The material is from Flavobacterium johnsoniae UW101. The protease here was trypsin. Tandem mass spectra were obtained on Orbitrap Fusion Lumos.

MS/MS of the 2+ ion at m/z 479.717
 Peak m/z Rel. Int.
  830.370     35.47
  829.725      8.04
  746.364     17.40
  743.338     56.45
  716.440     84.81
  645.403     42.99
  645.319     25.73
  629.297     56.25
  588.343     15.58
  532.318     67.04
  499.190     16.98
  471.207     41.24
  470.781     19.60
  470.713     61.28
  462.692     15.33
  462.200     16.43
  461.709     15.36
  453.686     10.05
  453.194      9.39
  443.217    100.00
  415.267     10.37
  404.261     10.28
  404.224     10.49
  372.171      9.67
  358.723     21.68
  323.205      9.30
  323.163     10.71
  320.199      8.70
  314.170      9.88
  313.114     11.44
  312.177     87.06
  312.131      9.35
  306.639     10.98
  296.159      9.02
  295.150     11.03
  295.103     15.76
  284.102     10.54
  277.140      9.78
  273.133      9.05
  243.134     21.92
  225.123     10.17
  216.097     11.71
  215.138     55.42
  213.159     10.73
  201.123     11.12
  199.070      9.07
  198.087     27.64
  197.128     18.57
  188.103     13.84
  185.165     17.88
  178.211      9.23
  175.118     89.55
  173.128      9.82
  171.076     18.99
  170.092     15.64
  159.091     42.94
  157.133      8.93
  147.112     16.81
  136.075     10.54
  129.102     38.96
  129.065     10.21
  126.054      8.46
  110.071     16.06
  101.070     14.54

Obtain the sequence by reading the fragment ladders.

At charge 2+, a precursor m/z of 479.717 gives a neutral mass of 957.419 Da.

y series (read from the C-terminus; start 19.018, water plus a proton):
y1 175.118: +156.100 = R
y2 312.177: +137.059 = H
y3 443.217: +131.040 = M
y4 629.297: +186.080 = W
y5 743.338: +114.041 = N
y6 830.370: +87.032 = S
From the final y ion to the whole peptide (MH+): 128.06 = Q

The matching sequence is QSNWMHR, which has a calculated mass of 957.424 Da.

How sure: 0.99
Peaks accounted for: y1 +R (175.12); y2 +H (312.18); y3 +M (443.22); y4 +W (629.30); y5 +N (743.34); y5²⁺ (372.17); y6 +S (830.37); b2 +QS (216.10); y2-NH3 (295.15); y4-NH3²⁺ (306.64); b2-H2O (198.09); b2-NH3 (199.07); b3-H2O (312.13); b3-NH3 (313.11); b4-NH3 (499.19); a1 (101.07); a2 (188.10); p-H2O²⁺ (470.71); p-NH3²⁺ (471.21); imm(H) (110.07); imm(W) (159.09)